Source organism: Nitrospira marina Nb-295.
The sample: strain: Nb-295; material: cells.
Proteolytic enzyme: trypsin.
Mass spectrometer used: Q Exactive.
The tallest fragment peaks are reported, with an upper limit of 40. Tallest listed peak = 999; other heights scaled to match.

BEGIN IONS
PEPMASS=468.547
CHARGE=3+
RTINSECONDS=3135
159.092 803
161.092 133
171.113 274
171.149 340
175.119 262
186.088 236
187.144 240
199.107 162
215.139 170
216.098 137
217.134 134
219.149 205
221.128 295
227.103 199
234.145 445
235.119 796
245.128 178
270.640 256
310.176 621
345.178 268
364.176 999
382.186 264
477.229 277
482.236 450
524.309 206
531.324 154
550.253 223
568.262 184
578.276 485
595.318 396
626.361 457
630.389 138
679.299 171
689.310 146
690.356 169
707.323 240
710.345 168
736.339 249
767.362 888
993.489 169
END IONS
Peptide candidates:
1. HPFWEETNESK | firm
PTMs: none
Formula: C63H86N16O21
Intensity explained: 46%
Stretches of unproven order: H1-P2, N8-E9, S10-K11
Fragment annotation: 159.092 (W immonium), 216.098 (internal TN), 217.134 (internal PF-CO), 234.145 (y2), 235.119 (b2), 245.128 (internal PF), 345.178 (y3-H2O), 364.176 (b3-H2O), 382.186 (b3), 477.229 (y4), 550.253 (b4-H2O), 568.262 (b4), 578.276 (y5), 679.299 (b5-H2O), 689.310 (y6-H2O), 707.323 (y6)